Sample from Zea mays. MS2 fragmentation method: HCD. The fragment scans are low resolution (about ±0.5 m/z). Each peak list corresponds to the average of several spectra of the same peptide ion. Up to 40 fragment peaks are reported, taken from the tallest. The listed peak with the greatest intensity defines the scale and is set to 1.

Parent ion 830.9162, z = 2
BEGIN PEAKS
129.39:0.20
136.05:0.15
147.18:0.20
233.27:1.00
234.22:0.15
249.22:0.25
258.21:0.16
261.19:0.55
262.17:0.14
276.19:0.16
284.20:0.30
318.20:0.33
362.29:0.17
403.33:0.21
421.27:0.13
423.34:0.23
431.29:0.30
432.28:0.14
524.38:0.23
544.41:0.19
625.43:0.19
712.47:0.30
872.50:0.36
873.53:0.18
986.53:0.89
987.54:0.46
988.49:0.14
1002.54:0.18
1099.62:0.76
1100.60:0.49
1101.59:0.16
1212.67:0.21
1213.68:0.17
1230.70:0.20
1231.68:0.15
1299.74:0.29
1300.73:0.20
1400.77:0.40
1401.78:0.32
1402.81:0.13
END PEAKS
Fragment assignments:
y_1: 147.18
y_2: 276.19
y_3: 423.34
y_4: 524.38
y_5: 625.43
y_6: 712.47
y_7: 872.50
y_8: 986.53
y_9: 1099.62
y_10: 1212.67
y_11: 1299.74
y_12: 1400.77
b_2: 261.19
b_3: 362.29
y_2-18: 258.21
b_4-18: 431.29
b_5-18: 544.41
a_2: 233.27
a_4: 421.27
y_7 13C: 873.53
y_8 13C: 987.54
y_9 13C: 1100.60
y_10 13C: 1213.68
y_11 13C: 1300.73
y_12 13C: 1401.78
Shortlist:
- IFTSLLNC[Carbamidomethyl]STTFEK - 0.99
Calculated monoisotopic mass: 1659.8178 Da
Share of listed intensity explained: 75%
Bond coverage: 12 of 13